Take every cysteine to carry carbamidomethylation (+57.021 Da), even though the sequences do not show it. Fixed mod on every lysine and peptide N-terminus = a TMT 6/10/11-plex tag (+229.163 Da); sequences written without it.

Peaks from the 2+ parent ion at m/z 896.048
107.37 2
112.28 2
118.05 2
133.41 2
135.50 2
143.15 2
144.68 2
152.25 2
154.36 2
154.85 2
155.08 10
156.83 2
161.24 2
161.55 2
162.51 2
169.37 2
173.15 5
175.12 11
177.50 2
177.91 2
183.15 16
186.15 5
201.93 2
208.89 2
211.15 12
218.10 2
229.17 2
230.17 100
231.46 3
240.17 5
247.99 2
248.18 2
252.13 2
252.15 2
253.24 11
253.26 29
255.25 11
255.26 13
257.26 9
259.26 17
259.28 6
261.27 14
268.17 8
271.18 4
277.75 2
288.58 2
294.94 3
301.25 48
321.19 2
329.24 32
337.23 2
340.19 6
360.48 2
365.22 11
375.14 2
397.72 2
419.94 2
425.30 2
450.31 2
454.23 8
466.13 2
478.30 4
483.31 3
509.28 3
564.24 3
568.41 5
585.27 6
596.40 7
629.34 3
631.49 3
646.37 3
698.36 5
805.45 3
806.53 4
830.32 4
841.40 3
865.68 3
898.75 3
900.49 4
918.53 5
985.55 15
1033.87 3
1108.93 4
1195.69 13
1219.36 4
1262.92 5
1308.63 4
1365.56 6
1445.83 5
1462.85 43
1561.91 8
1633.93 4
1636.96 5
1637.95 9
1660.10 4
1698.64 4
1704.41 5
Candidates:
1) VPGLPIPIENMILR (high)
Modifications: only the fixed ones; Formula: C80[13C]4H144N19[15N]O20S; Calculated monoisotopic mass: 1790.0691 Da; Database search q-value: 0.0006
What each peak is: 175.12: y1 | 230.17: tag ion | 268.17: internal PGL | 271.18: y2-NH3 | 301.25: a1 | 329.24: b1 | 340.19: internal PIE | 365.22: internal PGLP | 375.14: internal ENM | 454.23: internal PIEN | 478.30: internal PGLPI | 483.31: b3 | 568.41: a4 | 585.27: internal PIENM | 596.40: b4 | 629.34: y5-NH3 | 646.37: y5 | 698.36: internal PIENMI | 806.53: b6 | 985.55: y8 | 1195.69: y10 | 1445.83: y13-NH3 | 1462.85: y13

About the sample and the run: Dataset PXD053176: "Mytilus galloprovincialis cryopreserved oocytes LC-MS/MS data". Sample origin: Mytilus galloprovincialis. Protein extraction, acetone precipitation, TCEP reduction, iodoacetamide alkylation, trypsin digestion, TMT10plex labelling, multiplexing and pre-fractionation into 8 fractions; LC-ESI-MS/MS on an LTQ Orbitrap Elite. The protease used was trypsin. The mass spectrometer used for acquisition was LTQ Orbitrap Elite.